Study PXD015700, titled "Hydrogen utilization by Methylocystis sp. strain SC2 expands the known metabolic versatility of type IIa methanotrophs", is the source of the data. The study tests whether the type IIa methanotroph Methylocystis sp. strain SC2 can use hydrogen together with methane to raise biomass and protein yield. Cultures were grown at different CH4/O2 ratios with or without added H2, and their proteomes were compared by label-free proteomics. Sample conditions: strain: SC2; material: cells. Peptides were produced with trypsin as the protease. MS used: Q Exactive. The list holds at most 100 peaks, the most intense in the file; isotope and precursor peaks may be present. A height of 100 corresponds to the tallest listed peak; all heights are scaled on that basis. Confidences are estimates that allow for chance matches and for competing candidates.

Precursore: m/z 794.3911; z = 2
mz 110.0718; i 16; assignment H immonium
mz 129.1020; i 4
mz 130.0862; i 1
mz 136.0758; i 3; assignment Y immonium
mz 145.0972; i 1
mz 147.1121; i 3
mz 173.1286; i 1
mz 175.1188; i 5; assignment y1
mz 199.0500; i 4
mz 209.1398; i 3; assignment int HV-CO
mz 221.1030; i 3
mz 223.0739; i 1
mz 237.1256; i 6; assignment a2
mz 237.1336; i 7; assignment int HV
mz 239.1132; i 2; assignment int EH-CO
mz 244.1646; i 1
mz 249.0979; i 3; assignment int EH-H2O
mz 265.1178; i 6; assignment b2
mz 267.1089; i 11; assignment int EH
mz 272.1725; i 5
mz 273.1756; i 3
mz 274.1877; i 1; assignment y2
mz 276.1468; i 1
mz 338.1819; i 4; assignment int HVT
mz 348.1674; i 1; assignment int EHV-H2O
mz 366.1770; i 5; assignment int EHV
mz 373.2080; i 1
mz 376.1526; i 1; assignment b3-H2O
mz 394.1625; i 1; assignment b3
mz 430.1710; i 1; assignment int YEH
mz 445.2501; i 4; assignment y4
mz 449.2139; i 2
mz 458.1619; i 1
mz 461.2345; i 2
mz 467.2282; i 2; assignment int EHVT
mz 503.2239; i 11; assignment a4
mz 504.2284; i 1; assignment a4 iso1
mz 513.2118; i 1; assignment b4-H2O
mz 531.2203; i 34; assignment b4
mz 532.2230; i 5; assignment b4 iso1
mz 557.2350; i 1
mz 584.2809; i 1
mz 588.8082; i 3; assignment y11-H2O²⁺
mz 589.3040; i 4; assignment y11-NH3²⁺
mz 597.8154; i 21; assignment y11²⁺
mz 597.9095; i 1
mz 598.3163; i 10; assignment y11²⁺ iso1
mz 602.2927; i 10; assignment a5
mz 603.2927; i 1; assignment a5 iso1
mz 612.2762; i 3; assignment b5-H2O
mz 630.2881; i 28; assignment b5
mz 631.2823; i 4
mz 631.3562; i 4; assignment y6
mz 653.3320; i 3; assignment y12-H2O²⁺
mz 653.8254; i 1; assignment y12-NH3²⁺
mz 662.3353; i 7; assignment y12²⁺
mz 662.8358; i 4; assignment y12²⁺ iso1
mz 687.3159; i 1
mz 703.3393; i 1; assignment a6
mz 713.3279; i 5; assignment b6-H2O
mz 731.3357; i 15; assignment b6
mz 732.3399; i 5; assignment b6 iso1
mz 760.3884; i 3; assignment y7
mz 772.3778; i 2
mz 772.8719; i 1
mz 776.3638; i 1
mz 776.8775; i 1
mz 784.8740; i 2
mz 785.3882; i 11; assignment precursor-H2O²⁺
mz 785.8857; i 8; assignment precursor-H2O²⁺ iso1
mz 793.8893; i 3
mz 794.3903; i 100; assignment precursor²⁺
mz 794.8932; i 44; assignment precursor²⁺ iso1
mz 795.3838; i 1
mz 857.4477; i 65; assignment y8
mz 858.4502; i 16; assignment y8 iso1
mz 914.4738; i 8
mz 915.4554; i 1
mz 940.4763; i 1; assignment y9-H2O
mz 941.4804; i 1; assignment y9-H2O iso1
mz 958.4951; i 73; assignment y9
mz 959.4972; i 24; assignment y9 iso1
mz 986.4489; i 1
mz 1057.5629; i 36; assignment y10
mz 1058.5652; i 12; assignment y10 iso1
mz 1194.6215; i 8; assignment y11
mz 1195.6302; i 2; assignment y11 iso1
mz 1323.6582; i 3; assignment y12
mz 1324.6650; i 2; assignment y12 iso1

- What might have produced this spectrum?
  TYEHVTPESVGNVR
Probability: 99%

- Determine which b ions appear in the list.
  b2, b3, b4, b5 and b6.